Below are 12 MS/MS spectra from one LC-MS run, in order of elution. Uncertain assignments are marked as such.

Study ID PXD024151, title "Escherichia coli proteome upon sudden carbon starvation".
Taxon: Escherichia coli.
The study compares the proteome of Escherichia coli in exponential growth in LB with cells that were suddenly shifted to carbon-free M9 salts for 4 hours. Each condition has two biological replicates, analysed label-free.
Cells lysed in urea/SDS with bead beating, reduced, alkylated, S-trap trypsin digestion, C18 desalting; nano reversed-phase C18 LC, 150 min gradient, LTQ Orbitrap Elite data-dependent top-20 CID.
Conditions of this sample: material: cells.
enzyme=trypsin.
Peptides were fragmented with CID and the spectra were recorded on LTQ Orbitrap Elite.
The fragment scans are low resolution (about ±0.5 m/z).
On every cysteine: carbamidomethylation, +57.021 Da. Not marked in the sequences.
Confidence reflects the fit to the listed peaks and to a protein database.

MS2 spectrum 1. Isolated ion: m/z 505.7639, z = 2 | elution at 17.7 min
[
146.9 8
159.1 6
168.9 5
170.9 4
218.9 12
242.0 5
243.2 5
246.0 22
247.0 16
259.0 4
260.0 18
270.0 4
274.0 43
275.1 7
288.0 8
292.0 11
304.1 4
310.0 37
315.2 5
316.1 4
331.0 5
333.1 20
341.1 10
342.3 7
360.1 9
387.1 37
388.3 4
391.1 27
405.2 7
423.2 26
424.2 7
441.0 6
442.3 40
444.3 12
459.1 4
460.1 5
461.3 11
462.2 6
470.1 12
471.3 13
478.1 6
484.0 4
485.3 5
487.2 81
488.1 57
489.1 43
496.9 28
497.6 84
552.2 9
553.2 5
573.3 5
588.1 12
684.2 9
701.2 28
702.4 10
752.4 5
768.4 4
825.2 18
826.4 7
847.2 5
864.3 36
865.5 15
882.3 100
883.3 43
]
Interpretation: KGGSEELYK
Assignment confidence: 0.99
Error: +5.2 ppm; Matched intensity: 46%; Cleavages seen: 8 of 8; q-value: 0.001; Protein: Serine hydroxymethyltransferase (glyA, Q8XA55)
Matched peaks: 146.9 is y1, 243.2 is b3, 292.0 is y2-H2O, 310.0 is y2, 341.1 is y5++, 423.2 is y3, 424.2 is y3 isotope, 441.0 is b5-H2O, 459.1 is b5, 496.9 is precursor-H2O++, 497.6 is precursor-NH3++, 552.2 is y4, 588.1 is b6, 684.2 is b7-NH3, 701.2 is b7, 702.4 is b7 isotope, 768.4 is y6, 825.2 is y7, 864.3 is b8, 865.5 is b8 isotope, 882.3 is y8, 883.3 is y8 isotope

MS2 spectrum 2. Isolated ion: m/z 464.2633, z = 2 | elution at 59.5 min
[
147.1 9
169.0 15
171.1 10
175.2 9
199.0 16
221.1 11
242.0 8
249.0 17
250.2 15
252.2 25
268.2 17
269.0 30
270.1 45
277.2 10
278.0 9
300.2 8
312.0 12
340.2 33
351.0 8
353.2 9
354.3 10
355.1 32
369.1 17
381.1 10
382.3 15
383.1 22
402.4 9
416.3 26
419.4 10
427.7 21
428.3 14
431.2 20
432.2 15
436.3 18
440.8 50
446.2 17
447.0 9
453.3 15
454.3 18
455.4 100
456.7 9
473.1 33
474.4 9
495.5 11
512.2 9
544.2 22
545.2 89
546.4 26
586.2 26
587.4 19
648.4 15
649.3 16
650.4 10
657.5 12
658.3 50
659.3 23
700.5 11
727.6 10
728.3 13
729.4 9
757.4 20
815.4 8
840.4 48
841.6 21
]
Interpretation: SQ(-17.03)AIEGLVK
Assignment confidence: 0.75
Matched peaks: 147.1 is y1, 199.0 is b2, 242.0 is a3, 270.1 is b3, 383.1 is b4, 416.3 is y4, 455.4 is precursor-H2O++, 512.2 is b5, 545.2 is y5, 546.4 is y5 isotope, 658.3 is y6, 659.3 is y6 isotope, 729.4 is y7, 840.4 is y8, 841.6 is y8 isotope

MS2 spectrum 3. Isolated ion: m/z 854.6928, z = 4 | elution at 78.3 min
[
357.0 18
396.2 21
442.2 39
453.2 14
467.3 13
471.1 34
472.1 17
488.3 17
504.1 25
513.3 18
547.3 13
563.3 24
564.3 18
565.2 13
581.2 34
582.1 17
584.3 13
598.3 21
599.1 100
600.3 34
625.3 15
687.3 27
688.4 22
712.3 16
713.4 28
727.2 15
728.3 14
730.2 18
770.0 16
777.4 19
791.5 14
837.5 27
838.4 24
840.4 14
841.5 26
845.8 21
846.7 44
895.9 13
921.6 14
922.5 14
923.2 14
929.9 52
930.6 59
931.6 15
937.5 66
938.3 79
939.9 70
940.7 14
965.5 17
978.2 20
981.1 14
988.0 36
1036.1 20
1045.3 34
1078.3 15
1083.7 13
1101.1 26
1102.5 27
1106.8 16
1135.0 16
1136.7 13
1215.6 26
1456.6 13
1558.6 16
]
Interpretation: PASSQQPYQDLLQTPAHTTAQSKPQQAAPVAR
Assignment confidence: 0.99
Error: +4.1 ppm; Matched intensity: 41%; Cleavages seen: 14 of 31; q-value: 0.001; Protein: Cell division protein FtsN (ftsN, P29131)
Matched peaks: 442.2 is y4, 453.2 is b5-H2O, 471.1 is b5, 513.3 is y5, 581.2 is b6-H2O, 582.1 is b6-H2O isotope, 584.3 is y6, 599.1 is b6, 600.3 is b6 isotope, 712.3 is y7, 777.4 is y15++, 840.4 is y8, 845.8 is y16++, 929.9 is y18++, 937.5 is y9, 939.9 is y26+++, 1101.1 is y21++, 1102.5 is b10, 1215.6 is b11, 1456.6 is b13

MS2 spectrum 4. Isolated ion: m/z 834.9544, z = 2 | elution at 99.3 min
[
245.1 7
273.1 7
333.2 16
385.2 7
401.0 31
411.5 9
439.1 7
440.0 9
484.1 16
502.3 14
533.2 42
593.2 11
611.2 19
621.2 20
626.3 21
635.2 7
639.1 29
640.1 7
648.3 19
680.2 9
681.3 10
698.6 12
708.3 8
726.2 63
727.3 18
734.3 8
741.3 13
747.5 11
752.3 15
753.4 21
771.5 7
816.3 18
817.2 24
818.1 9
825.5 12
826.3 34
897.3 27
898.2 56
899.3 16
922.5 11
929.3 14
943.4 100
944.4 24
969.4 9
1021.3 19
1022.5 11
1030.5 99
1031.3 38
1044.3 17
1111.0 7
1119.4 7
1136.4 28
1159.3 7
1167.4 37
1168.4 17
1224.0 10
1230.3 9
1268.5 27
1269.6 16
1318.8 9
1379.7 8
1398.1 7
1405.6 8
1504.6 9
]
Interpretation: (+26.02)-VFQTHSPVVDSISVK
Assignment confidence: 0.80
Matched peaks: 245.1 is a2, 273.1 is b2, 333.2 is y3, 401.0 is b3, 484.1 is b4-H2O, 502.3 is b4 or b9-H2O++, 533.2 is y5, 611.2 is a5, 621.2 is b5-H2O, 635.2 is y12++, 639.1 is b5, 640.1 is b5 isotope, 648.3 is y6, 708.3 is b6-H2O, 726.2 is b6, 727.3 is b6 isotope, 826.3 is precursor-H2O++, 922.5 is b8, 943.4 is y9, 944.4 is y9 isotope, 1021.3 is b9, 1030.5 is y10, 1031.3 is y10 isotope, 1119.4 is b10-NH3, 1136.4 is b10, 1167.4 is y11, 1168.4 is y11 isotope, 1268.5 is y12, 1269.6 is y12 isotope, 1405.6 is b13-H2O, 1504.6 is b14-H2O

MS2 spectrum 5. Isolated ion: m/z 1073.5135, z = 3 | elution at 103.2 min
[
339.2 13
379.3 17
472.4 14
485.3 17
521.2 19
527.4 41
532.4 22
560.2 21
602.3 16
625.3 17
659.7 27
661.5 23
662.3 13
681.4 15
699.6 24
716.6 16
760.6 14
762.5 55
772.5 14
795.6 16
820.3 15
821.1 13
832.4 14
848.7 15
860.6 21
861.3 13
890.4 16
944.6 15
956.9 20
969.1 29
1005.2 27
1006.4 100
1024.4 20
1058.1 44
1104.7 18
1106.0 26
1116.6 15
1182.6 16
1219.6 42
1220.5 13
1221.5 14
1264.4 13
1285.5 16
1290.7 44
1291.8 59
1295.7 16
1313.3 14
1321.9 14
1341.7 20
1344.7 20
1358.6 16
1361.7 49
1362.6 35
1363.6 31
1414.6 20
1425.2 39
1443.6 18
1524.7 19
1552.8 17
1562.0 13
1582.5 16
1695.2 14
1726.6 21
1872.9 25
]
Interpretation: GNDTDTYALKDTN(+0.98)GNLYAADVNETTGAVSVK
Assignment confidence: 0.70
Lower-ranked matches: GNDTDTYALKDTNGN(+0.98)LYAADVNETTGAVSVK, probability 0.15
Matched peaks under the best match: 485.3 is y5-H2O or b5-H2O, 560.2 is y6, 661.5 is y7, 681.4 is y14++, 762.5 is y8, 820.3 is b8-H2O, 944.6 is y27+++, 1058.1 is b20++, 1104.7 is y11, 1219.6 is y12, 1220.5 is y12 isotope, 1290.7 is y13, 1295.7 is b12, 1344.7 is y14-NH3, 1358.6 is b26++ or y26++, 1361.7 is y14, 1362.6 is y14 isotope, 1443.6 is b28++, 1524.7 is y15

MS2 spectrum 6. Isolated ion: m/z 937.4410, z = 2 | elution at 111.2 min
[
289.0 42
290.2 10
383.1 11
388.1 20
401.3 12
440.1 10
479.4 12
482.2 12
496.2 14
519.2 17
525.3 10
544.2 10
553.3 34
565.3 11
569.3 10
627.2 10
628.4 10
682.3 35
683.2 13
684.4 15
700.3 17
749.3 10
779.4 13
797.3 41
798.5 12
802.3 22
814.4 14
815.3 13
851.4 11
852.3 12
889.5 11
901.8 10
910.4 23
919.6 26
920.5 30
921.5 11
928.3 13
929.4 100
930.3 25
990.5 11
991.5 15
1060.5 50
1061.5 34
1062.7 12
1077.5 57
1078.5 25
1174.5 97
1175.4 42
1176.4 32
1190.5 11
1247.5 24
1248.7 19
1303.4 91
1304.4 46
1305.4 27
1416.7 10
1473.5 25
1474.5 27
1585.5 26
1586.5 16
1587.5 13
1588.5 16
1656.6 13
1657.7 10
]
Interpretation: ATIDGLENMN(-17.03)SPEMVAAK
Assignment confidence: 0.30
Lower-ranked matches: ATIDGLEN(-17.03)MNSPEMVAAK, probability 0.30
Matched peaks under the best match: 289.0 is y3, 383.1 is b4-H2O, 388.1 is y4, 401.3 is b4, 440.1 is b5-H2O, 519.2 is y5, 553.3 is b6-H2O, 682.3 is b7-H2O, 683.2 is b7-H2O isotope, 700.3 is b7, 797.3 is b8-NH3, 798.5 is b8-NH3 isotope, 814.4 is b8, 851.4 is y16++, 901.8 is y17++, 929.4 is y9, 930.3 is y9 isotope, 1060.5 is y10, 1061.5 is y10 isotope, 1174.5 is y11, 1175.4 is y11 isotope, 1303.4 is y12, 1304.4 is y12 isotope, 1416.7 is y13, 1473.5 is y14, 1474.5 is y14 isotope, 1585.5 is b15, 1586.5 is b15 isotope, 1588.5 is y15, 1656.6 is b16, 1657.7 is b16 isotope

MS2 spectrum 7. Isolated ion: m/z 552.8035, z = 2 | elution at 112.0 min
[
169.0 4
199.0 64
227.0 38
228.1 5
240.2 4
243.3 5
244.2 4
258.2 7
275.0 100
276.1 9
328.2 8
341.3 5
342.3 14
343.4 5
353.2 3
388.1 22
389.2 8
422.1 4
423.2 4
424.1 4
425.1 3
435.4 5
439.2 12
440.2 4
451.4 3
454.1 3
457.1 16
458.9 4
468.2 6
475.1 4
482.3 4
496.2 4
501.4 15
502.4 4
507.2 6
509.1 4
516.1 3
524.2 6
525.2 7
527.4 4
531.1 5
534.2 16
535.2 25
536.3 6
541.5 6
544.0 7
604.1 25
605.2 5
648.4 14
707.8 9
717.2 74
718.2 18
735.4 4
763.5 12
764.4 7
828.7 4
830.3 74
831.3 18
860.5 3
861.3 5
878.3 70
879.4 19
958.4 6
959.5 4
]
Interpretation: (+26.02)-SLDDFLIKQ
Assignment confidence: 0.80
Matched peaks: 199.0 is a2, 227.0 is b2, 275.0 is y2, 388.1 is y3, 389.2 is y3 isotope, 457.1 is b4, 496.2 is y8++, 604.1 is b5, 605.2 is b5 isotope, 648.4 is y5, 717.2 is b6, 718.2 is b6 isotope, 763.5 is y6, 764.4 is y6 isotope, 830.3 is b7, 831.3 is b7 isotope, 861.3 is y7-NH3, 878.3 is y7, 879.4 is y7 isotope, 958.4 is b8, 959.5 is b8 isotope

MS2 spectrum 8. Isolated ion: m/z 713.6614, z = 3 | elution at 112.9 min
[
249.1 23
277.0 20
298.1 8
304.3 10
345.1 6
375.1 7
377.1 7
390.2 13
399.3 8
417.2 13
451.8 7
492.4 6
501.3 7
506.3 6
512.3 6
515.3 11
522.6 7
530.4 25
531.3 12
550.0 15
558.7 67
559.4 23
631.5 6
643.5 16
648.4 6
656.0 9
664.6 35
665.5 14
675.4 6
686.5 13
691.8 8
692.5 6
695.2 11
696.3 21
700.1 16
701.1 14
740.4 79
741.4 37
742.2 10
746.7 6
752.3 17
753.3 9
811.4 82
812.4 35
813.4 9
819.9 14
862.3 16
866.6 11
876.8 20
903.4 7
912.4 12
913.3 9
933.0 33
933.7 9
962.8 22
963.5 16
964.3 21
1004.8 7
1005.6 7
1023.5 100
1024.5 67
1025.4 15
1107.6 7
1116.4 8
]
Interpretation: DVTTGDTLCDPDAPIILER with a calcium ion in place of two protons (+37.947 Da); the site is not settled
Assignment confidence: 0.90
Protein: Elongation factor G (fusA, P0A6N0)
Matched peaks: 298.1 is b3-H2O, 417.2 is y3, 501.3 is b9++, 530.4 is y4, 558.7 is b10++, 643.5 is y5, 664.6 is b12++, 740.4 is y6, 741.4 is y6 isotope, 811.4 is y7, 812.4 is y7 isotope, 862.3 is b16++ or y15++, 903.4 is y16-H2O++, 912.4 is y16++, 962.8 is y17++, 1005.6 is y9-H2O, 1023.5 is y9, 1024.5 is y9 isotope, 1116.4 is b10

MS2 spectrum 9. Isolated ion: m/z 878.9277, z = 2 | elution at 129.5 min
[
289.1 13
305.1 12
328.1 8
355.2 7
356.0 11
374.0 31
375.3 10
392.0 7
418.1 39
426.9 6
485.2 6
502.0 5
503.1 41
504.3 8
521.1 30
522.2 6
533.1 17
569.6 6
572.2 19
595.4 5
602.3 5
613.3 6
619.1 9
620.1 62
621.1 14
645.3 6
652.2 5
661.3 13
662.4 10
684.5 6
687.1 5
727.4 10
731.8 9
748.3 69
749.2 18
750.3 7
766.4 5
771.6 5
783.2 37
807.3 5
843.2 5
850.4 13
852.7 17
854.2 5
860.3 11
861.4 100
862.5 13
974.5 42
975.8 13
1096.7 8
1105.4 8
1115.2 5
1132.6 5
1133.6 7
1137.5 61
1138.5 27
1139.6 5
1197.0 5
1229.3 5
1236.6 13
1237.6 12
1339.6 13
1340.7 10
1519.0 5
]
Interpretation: (+27.99)-FESEVYILSKDEGGR
Assignment confidence: 0.90
Error: +5.3 ppm; Matched intensity: 72%; Cleavages seen: 11 of 14; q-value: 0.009; Protein: Elongation factor Tu (tufA, P0A6N3)
Matched peaks: 289.1 is y3, 305.1 is b2, 374.0 is b3-H2O, 392.0 is b3, 418.1 is y4, 503.1 is b4-H2O, 521.1 is b4, 522.2 is b4 isotope, 533.1 is y5, 619.1 is y11++, 620.1 is b5, 621.1 is b5 isotope, 661.3 is y6, 727.4 is y13++, 748.3 is y7, 749.2 is y7 isotope, 783.2 is b6, 861.4 is y8, 862.5 is y8 isotope, 974.5 is y9, 1137.5 is y10, 1138.5 is y10 isotope, 1236.6 is y11, 1237.6 is y11 isotope, 1339.6 is b11, 1340.7 is b11 isotope

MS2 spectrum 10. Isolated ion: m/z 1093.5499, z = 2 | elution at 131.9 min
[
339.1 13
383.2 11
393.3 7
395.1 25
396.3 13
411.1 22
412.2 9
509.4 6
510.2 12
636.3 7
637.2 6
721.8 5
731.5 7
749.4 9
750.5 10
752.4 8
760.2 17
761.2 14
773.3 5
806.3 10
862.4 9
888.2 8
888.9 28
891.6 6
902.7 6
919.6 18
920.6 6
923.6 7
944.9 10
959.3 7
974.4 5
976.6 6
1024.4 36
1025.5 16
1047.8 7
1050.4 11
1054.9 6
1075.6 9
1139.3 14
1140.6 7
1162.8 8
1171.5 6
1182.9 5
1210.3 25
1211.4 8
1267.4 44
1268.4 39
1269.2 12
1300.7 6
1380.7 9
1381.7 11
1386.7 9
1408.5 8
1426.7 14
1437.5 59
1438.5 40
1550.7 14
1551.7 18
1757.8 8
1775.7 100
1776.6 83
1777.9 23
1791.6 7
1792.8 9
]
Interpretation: SPLLPQLGLGADYTYSN(+0.98)GYR
Assignment confidence: 0.90
Error: +7.4 ppm; Matched intensity: 71%; Cleavages seen: 13 of 19; Protein: Outer membrane protein TolC (tolC, P02930)
Matched peaks: 383.2 is a4, 395.1 is y3, 411.1 is b4, 510.2 is y4, 636.3 is b6, 731.5 is b7-H2O, 749.4 is b7, 760.2 is y6, 806.3 is b8, 888.2 is y16++, 919.6 is b9, 920.6 is b9 isotope, 944.9 is y17++, 959.3 is b10-NH3, 976.6 is b10, 1024.4 is y8, 1025.5 is y8 isotope, 1050.4 is y19++, 1139.3 is y9, 1210.3 is y10, 1211.4 is y10 isotope, 1267.4 is y11, 1268.4 is y11 isotope, 1380.7 is y12, 1426.7 is b14, 1437.5 is y13, 1438.5 is y13 isotope, 1550.7 is y14, 1757.8 is y16-H2O, 1775.7 is y16, 1776.6 is y16 isotope, 1791.6 is b17, 1792.8 is b17 isotope

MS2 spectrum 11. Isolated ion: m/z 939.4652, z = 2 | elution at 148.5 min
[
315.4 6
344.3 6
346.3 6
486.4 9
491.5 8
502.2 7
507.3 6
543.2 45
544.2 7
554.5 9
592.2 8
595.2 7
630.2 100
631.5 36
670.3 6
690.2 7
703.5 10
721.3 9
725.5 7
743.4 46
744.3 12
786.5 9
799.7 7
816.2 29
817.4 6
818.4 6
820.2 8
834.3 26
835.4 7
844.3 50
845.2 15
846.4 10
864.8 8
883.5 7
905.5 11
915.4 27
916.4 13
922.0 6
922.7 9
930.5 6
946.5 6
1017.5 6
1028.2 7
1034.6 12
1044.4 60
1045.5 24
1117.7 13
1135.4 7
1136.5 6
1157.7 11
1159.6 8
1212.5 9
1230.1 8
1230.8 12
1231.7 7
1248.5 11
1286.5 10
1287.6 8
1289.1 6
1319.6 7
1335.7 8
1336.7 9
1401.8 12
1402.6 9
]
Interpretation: TFDLDELVTTLSGGN(-17.03)GAGK
Assignment confidence: 0.60
Matched peaks: 346.3 is b3-H2O, 486.4 is y6, 543.2 is y7, 544.2 is y7 isotope, 592.2 is b5, 630.2 is y8, 721.3 is b6, 725.5 is y9-H2O, 743.4 is y9, 744.3 is y9 isotope, 816.2 is b7-H2O, 834.3 is b7, 835.4 is b7 isotope, 844.3 is y10, 845.2 is y10 isotope, 905.5 is a8, 915.4 is b8-H2O, 916.4 is b8-H2O isotope, 930.5 is precursor-H2O++, 1034.6 is b9, 1044.4 is y12, 1045.5 is y12 isotope, 1135.4 is b10, 1157.7 is y13, 1248.5 is b11, 1286.5 is y14, 1287.6 is y14 isotope, 1335.7 is b12, 1401.8 is y15, 1402.6 is y15 isotope

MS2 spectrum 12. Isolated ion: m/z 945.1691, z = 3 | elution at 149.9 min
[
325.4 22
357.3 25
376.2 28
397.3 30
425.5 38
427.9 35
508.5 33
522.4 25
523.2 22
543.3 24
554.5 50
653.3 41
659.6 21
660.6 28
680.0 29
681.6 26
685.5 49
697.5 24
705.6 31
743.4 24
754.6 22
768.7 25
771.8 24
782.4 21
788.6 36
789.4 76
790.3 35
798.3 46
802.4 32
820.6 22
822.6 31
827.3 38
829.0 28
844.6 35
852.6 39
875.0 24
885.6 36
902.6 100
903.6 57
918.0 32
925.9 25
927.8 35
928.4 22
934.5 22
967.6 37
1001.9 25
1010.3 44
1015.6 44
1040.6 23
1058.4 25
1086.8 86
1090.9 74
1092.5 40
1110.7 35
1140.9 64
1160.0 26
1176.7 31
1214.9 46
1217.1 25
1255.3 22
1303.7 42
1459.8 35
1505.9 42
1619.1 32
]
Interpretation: DLPDLVYMTEAEKIQAIIEDIKER via the M+1 peak
Assignment confidence: 0.85
Matched intensity: 35%; Cleavages seen: 10 of 23; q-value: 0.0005; Protein: Protein translocase subunit SecA (secA, Q8X996)
Matched peaks: 508.5 is y8++, 554.5 is b5, 653.3 is b6, 660.6 is y5, 789.4 is y6, 790.3 is y6 isotope, 798.3 is y20+++, 902.6 is y7, 903.6 is y7 isotope, 1015.6 is y8, 1086.8 is y9, 1090.9 is y18++, 1214.9 is y10, 1505.9 is b13, 1619.1 is b14